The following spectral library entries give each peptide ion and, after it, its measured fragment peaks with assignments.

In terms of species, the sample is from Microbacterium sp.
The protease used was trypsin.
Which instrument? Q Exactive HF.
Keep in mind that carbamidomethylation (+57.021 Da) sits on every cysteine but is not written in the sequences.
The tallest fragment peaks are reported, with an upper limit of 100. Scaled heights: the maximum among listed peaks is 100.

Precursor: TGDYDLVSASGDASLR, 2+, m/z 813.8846
1190.588 | 11% y12
1075.575 | 11% y11
962.489 | 49% y10
878.645 | 7%
863.422 | 100% y9
776.389 | 28% y8
705.350 | 19% y7
665.267 | 6% b6
552.187 | 18% b5
534.186 | 8% b5-H2O
446.269 | 19% y4
365.643 | 6%
306.384 | 5%
302.604 | 6%
279.098 | 9% int(DY)
274.103 | 28% b3
136.076 | 7% immonium Y
Certainty: confident, 99%

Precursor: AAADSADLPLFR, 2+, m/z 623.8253
1104.561 | 22% y10
1033.528 | 35% y9
918.502 | 55% y8
831.482 | 28% y7
760.435 | 49% y6
646.404 | 5%
645.408 | 60% y5
555.243 | 4%
532.324 | 67% y4
515.298 | 6% y4-NH3
416.177 | 4% b5
329.145 | 10% b4
327.131 | 5%
322.188 | 4% y2
274.104 | 21% int(ADS)
258.108 | 11% int(AAD)
256.092 | 13% int(ADS-H2O)
214.119 | 22% b3
203.064 | 3% int(DS)
187.072 | 6% int(AD)
175.118 | 16% y1
169.097 | 17%
159.076 | 6% int(SA)
143.081 | 100% b2
143.069 | 3%
141.066 | 3% int(SA-H2O)
129.102 | 3%
115.087 | 51% a2
86.097 | 10% immonium L/I
Certainty: confident, 99%

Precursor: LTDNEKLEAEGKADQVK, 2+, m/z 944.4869
1643.793 | 11%
1559.829 | 12%
1515.741 | 56%
1316.714 | 52%
1188.630 | 100%
1187.626 | 48% y11
1144.557 | 19% b10 iso1
1143.559 | 16% b10
1075.546 | 75%
1074.540 | 52% y10
1057.537 | 13%
1014.513 | 11% b9
946.504 | 46%
935.975 | 30% precursor-NH3(2+)
814.425 | 48% b7
796.413 | 12% b7-H2O
780.408 | 14%
746.419 | 38%
745.426 | 56% y7
701.345 | 18% b6
573.250 | 32% b5
560.304 | 19% y5
556.224 | 11% b5-NH3
538.218 | 11%
528.235 | 13%
489.266 | 18% y4
444.207 | 10% b4
374.238 | 47% y3
357.211 | 13% y3-NH3
356.230 | 11% y3-H2O
246.180 | 19% y2
244.092 | 15% int(NE)
215.137 | 13% b2
212.834 | 13%
Certainty: confident, 99%

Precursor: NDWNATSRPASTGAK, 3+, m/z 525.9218
881.397 | 20%
817.394 | 23%
673.842 | 20% y13(2+)
661.309 | 8%
631.342 | 13% y7
581.306 | 26%
580.803 | 14% y12(2+)
573.290 | 8%
488.268 | 12% y10(2+)
457.250 | 9%
312.098 | 13%
301.130 | 7% int(WN)
275.171 | 8% y3
274.119 | 7%
230.077 | 41% b2
218.150 | 9% y2
215.140 | 11%
213.811 | 8%
213.051 | 7% b2-NH3
202.083 | 25% a2
197.129 | 8%
185.055 | 11%
184.072 | 41%
175.120 | 7%
171.113 | 12%
170.061 | 8%
159.091 | 100% immonium W
158.093 | 8%
147.113 | 37% y1
143.118 | 34%
143.045 | 8%
136.076 | 10%
130.087 | 38% y1-NH3
130.065 | 37%
129.102 | 51% y1-H2O
Certainty: confident, 99%

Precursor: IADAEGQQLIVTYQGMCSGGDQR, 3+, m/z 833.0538
1458.611 | 10% y13
1360.562 | 17%
1258.479 | 11% y11
1095.437 | 16% y10
1078.413 | 14% y10-NH3
1039.543 | 13% b10
967.370 | 97% y9
926.452 | 31% b9
813.377 | 41% b8
779.311 | 59% y7
619.278 | 31% y6
532.249 | 11% y5
303.176 | 100% y2
300.155 | 13% b3
292.131 | 15% int(YQ)
265.117 | 10% int(TY)
237.123 | 18% int(TY-CO)
Certainty: confident, 99%